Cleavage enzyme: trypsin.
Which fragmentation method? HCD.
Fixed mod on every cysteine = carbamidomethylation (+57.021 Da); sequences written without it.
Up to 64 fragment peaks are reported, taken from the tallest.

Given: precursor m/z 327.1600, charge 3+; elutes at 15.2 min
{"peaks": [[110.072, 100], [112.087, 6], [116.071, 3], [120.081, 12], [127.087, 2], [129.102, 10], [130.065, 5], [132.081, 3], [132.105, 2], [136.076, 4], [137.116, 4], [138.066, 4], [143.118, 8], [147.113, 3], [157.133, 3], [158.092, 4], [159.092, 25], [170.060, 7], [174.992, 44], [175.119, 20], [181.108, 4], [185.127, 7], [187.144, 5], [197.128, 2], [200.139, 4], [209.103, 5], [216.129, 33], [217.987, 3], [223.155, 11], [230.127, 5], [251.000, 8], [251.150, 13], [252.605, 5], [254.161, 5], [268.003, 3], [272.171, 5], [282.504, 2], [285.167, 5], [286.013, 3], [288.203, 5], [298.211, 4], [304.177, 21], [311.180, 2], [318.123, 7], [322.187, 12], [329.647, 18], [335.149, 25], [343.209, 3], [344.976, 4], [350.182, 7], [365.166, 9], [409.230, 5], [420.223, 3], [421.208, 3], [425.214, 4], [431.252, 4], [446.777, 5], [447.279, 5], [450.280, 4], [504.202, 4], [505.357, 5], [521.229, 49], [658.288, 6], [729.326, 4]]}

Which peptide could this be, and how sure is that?
HIAHWCR (0.99)

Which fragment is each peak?
Imm-H 110.072 | Imm-R-NH3 112.087 | internal IA-CO 157.133 | y_1-NH3 158.092 | Imm-W 159.092 | y_1 175.119 | internal AH-CO 181.108 | internal IA 185.127 | internal AH 209.103 | a_2 223.155 | b_4++ 230.127 | b_2 251.150 | y_3-NH3++ 252.605 | b_3-H2O 304.177 | y_2-NH3 318.123 | b_3 322.187 | y_4++ 329.647 | y_2 335.149 | y_5++ 365.166 | y_3-NH3 504.202 | y_3 521.229 | y_4 658.288 | y_5 729.326